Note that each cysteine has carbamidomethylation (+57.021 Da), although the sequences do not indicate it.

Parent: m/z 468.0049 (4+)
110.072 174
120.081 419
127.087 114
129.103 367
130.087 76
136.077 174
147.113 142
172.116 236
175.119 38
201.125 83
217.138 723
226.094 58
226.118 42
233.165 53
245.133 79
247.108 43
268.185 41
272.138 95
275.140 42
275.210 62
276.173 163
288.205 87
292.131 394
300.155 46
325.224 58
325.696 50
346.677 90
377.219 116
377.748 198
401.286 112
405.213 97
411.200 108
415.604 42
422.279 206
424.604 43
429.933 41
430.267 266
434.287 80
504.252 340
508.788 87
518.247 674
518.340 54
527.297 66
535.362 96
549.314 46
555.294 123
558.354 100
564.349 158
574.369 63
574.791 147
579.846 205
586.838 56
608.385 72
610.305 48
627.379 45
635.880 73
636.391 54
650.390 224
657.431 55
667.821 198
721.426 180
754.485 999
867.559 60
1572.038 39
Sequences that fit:
1. RDPSVHEDVLADIFKK (99%)
Mods: none
Formula: C83H133N23O26
Calculated monoisotopic mass: 1867.9792 Da
Species: Pogona vitticeps
Residues the ladder does not order: R1-D2, P3-V5, D8-V9
Interpreted peaks: 518.247 is b9++; 120.081 is immonium F; 129.103 is y1-H2O; 650.390 is y5; 422.279 is y3; 667.821 is b12++; 721.426 is y6; 110.072 is immonium H; 574.791 is b10++; 147.113 is y1; 555.294 is b5; 411.200 is b7++; 535.362 is y4; 272.138 is b2; 346.677 is b6++; 130.087 is y1-NH3; 527.297 is a5; 275.210 is y2; 518.340 is y4-NH3; 325.696 is y5++; 610.305 is b11++; 300.155 is int LAD; 268.185 is y4++

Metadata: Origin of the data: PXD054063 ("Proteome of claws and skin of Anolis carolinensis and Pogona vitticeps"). The study's record names Anolis carolinensis and Pogona vitticeps. Recorded for this sample: material: back skin. Protein cleavage by trypsin. Spectra were recorded on Orbitrap Exploris 480 using HCD fragmentation.